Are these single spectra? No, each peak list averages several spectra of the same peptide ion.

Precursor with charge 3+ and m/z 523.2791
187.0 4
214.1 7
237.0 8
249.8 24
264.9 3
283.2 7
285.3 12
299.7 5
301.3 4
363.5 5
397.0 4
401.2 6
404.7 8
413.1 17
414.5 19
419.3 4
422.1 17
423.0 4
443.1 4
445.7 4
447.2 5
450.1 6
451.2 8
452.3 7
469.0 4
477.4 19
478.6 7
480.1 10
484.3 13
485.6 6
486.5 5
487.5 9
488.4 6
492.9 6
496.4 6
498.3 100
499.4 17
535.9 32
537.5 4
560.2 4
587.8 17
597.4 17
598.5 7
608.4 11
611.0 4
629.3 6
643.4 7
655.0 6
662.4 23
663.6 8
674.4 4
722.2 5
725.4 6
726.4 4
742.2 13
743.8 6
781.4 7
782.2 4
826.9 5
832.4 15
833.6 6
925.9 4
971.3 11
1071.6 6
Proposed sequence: HQLYSLTQVPPER - secure
PTMs: none
Calculated monoisotopic mass: 1566.8154 Da
Protein's organism: Schizosaccharomyces pombe
Residues whose order the peaks leave open: H1-S5, P11-R13
Peak identities:
249.8  y4++
401.2  y3+
422.1  b7++
477.4  b8-H2O++
480.1  y4-H2O+
498.3  y4+
499.4  y4+ M+1
535.9  b9++
597.4  y5+
598.5  y5+ M+1
629.3  b5+
725.4  y6+
742.2  b6+
971.3  b8+

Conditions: Organism of origin: Schizosaccharomyces pombe. These are CID spectra. MS2 resolution: low (0.5 m/z tolerance).